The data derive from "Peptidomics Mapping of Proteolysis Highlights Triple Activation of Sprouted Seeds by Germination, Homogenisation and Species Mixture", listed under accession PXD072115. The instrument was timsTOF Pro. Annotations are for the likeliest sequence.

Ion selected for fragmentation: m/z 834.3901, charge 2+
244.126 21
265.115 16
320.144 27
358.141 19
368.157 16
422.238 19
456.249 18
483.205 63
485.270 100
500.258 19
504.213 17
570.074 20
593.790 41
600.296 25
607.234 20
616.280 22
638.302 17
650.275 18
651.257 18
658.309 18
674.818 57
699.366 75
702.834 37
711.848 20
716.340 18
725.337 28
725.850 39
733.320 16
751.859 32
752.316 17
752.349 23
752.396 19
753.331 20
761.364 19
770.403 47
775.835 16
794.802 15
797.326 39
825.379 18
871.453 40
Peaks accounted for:
320.144 → y3 +TAE
483.205 → y4 +Y
797.326 → y8
244.126 → b2 +DK
485.270 → b4 +IQ
600.296 → b5 +D
699.366 → b6 +V
770.403 → b7 +A
871.453 → b8 +T
500.258 → b10++ +GA
674.818 → b13++ +GEY
725.337 → b14++ +T
651.257 → y6-H2O
752.396 → b7-H2O
716.340 → b14-H2O++
751.859 → b15-H2O++
752.349 → b15-NH3++
825.379 → prec-H2O++
265.115 → int(YT)
Peptide matches:
1. DKIQDVATGAGEYTAE - very high, 99%
Error: -1.8 ppm | Bonds covered: 10 of 15 | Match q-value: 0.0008 | Protein match: Embryonic protein DC-8-like (LOC101509550, A0A1S2YPX2) | Protein positions: 372-387 | Protein's organism: Cicer arietinum | Precursor neutral mass: 1666.766 Da | Peptide ends: one end was not made by the enzyme